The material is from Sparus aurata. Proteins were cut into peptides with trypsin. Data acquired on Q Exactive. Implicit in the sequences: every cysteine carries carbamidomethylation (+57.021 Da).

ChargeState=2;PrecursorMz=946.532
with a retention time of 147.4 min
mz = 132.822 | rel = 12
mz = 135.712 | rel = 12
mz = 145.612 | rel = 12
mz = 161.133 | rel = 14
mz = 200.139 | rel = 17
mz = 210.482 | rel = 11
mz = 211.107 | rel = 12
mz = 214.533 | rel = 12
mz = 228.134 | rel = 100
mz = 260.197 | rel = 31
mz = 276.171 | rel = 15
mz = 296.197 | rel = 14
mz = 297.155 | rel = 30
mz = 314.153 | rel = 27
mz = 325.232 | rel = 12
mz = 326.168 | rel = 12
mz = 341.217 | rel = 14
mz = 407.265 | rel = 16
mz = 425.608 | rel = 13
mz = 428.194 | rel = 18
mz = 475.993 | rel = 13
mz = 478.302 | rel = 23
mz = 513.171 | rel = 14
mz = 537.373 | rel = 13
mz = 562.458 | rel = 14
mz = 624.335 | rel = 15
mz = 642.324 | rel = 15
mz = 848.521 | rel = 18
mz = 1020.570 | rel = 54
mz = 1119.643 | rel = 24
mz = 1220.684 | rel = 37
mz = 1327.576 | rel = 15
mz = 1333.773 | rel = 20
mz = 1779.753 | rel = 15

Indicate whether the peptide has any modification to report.
Nope.

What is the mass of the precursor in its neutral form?
Evaluating 2 × (m/z − 1.00728) gives 1891.049 Da.

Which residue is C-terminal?
Leucine or isoleucine, written L/I.

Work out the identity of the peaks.
y2 +KL at 260.20, y3 +F at 407.27, y4 +A at 478.30, y8 at 848.52, y10 +GD at 1020.57, y11 +V at 1119.64, y12 +T at 1220.68, y13 +L at 1333.77, b2 +IN at 228.13, b3 +L at 341.22, b2-NH3 at 211.11, a2 at 200.14, FK internal at 276.17

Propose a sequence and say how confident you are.
1) INLSMLTVGDGVTLAFKL, 99%

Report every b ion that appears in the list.
b2 and b3.

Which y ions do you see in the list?
y2, y3, y4, y8, y10, y11, y12 and y13.

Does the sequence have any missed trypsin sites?
1 skipped, after K17.

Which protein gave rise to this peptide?
Catechol-O-methyltransferase domain containing 1 (COMTD1, A0A671WL19), residues 240 to 257.